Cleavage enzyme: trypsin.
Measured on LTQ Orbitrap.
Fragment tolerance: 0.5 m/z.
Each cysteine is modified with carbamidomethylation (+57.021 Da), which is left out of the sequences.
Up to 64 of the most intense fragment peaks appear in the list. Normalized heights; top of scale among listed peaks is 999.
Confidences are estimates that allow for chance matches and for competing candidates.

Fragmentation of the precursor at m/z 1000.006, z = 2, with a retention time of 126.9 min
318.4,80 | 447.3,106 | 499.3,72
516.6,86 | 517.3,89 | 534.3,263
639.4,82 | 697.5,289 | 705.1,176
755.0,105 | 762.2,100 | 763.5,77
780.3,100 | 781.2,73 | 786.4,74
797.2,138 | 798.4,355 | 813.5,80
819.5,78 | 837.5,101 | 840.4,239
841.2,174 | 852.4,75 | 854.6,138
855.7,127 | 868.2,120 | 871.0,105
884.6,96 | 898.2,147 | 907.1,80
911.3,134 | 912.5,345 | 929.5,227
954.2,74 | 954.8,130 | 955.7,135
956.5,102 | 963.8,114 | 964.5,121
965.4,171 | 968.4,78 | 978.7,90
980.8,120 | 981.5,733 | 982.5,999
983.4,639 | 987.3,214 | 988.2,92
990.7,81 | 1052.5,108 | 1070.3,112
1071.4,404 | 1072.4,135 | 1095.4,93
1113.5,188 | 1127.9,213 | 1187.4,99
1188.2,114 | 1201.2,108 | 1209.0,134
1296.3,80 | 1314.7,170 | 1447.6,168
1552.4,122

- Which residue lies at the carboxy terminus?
  Lysine, symbol K.

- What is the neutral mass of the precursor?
  The value is 1997.997 Da, the product of (m/z − 1.00728) and 2.

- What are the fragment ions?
  * 318.4 = y3
* 447.3 = y4
* 534.3 = y5
* 697.5 = y6
* 798.4 = y7
* 929.5 = y8
* 1113.5 = y10
* 517.3 = y5-17
* 780.3 = y7-18
* 912.5 = y8-17
* 981.5 = b10-18

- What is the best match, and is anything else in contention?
  SSLADVLSILAMTYSENGK (prob. 99%)

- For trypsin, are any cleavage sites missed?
  Zero missed sites.

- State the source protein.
  26S proteasome regulatory subunit RPN1 (RPN1, P38764), residues 113 to 131.

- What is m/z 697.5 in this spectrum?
  m/z 697.5 is y6: the last 6 residues (YSENGK), charge 1+.

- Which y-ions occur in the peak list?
  y3, y4, y5, y6, y7, y8 and y10.